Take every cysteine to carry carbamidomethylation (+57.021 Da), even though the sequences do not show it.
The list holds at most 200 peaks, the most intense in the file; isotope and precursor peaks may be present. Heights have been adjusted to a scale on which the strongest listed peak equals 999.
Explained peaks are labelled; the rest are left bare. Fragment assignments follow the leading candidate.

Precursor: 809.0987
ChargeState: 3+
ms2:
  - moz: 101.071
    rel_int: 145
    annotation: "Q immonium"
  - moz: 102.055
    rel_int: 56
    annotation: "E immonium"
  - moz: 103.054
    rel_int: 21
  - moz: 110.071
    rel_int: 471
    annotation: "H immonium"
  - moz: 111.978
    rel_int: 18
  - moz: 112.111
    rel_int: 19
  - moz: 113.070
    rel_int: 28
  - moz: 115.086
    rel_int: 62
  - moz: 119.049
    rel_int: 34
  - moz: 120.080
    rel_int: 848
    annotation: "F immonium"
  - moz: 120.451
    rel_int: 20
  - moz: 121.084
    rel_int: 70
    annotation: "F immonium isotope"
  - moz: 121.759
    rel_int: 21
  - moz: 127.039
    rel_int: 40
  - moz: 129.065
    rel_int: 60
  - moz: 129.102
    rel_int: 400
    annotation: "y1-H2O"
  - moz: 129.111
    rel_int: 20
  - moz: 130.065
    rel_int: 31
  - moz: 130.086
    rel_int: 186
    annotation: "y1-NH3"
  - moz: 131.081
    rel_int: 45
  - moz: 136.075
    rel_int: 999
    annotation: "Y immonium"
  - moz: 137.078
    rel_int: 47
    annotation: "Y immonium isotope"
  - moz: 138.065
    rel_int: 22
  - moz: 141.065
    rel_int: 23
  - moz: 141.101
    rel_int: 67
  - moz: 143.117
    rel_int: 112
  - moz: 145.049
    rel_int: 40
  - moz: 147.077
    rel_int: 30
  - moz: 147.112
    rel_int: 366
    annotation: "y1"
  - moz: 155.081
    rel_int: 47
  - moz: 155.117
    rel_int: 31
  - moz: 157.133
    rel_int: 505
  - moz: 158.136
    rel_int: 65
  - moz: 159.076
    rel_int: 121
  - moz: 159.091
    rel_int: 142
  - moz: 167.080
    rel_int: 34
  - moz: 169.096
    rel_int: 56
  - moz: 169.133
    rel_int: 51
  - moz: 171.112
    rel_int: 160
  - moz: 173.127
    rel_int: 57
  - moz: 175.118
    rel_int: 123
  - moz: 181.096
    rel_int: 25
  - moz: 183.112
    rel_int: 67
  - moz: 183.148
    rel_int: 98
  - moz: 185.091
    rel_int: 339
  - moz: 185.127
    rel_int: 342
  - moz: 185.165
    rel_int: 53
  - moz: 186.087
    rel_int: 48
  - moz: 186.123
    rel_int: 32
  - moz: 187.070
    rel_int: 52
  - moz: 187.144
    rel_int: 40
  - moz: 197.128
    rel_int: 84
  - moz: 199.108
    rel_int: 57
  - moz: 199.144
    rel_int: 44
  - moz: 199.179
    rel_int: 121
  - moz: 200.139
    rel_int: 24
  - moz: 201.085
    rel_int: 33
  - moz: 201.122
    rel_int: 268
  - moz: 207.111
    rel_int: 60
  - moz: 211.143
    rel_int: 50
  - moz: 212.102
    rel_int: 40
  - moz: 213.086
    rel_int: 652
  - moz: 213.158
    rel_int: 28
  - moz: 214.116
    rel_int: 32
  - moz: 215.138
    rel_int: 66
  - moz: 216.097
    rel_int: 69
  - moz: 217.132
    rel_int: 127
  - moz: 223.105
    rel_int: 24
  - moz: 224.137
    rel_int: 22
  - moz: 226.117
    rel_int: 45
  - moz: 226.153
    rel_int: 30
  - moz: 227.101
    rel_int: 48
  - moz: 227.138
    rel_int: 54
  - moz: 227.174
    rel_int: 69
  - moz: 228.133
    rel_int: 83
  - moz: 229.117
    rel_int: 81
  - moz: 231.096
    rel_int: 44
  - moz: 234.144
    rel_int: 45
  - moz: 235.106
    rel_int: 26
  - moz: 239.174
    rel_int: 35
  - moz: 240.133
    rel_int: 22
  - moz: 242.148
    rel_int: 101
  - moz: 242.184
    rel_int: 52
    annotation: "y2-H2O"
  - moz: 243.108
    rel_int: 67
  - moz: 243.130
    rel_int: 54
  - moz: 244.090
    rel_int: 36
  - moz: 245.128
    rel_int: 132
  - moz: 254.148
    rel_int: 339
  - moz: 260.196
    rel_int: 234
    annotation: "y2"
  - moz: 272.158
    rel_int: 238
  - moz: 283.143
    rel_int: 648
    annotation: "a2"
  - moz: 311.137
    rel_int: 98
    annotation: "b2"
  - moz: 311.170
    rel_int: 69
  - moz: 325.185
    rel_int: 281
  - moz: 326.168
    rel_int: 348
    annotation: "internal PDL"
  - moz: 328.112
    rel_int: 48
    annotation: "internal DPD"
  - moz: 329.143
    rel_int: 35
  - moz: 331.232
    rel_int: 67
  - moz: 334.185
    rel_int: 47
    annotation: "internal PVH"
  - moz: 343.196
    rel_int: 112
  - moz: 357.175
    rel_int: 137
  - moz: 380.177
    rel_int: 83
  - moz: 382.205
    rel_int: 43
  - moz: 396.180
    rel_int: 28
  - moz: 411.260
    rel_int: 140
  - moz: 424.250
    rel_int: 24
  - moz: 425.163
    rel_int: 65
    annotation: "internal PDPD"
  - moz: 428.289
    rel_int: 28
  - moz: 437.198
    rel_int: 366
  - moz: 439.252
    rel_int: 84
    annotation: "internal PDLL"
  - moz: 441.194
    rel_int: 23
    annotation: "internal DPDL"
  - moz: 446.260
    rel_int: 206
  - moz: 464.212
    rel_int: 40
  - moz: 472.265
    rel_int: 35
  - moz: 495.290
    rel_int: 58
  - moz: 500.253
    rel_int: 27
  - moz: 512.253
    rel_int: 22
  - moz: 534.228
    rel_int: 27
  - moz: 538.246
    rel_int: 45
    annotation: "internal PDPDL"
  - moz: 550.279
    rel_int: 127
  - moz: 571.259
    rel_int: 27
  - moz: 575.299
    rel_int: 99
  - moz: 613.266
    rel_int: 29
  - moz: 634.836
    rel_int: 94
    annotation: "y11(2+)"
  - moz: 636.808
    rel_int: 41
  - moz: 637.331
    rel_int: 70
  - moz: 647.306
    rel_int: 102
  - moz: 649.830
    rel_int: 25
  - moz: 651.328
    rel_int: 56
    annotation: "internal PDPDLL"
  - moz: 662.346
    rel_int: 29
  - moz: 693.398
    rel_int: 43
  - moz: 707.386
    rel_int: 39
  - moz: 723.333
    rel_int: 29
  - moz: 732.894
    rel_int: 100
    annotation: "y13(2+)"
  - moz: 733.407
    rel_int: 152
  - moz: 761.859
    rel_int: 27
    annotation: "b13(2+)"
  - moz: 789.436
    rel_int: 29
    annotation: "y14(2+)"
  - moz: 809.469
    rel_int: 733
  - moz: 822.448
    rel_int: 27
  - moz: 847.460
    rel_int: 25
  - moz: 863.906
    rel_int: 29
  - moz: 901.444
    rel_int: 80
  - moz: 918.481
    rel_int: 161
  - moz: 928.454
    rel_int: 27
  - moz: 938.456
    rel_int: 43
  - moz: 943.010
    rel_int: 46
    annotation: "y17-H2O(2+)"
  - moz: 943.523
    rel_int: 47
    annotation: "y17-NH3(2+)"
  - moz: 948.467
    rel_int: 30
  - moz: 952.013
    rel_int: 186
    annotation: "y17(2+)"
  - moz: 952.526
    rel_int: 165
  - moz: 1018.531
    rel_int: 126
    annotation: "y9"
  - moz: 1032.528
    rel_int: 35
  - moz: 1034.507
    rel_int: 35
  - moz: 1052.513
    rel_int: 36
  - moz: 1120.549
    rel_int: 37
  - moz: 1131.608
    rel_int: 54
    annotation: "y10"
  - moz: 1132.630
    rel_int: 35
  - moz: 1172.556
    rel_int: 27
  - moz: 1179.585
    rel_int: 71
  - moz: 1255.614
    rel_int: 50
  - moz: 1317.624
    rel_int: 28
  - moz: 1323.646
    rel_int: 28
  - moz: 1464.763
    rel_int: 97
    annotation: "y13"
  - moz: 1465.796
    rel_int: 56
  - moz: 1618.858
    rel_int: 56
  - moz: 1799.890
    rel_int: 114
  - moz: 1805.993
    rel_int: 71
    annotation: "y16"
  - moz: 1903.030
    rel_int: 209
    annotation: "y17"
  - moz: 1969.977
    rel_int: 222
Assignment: YFPDPDLLPVHIDTATLEQIK [good, 90%]
PTMs: none; Calculated mass: 2424.2577 Da; Explained intensity: 36%; Backbone bonds with an ion: 11 of 20; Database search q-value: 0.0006; Residues whose order the peaks leave open: Y1-F2, P3-D4, D6-L7, P9-V10, T14-Q19

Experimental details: Proteins were digested with trypsin. MS instrument: Q Exactive. Fragments with a clear isotope pattern were recalculated as singly charged ions.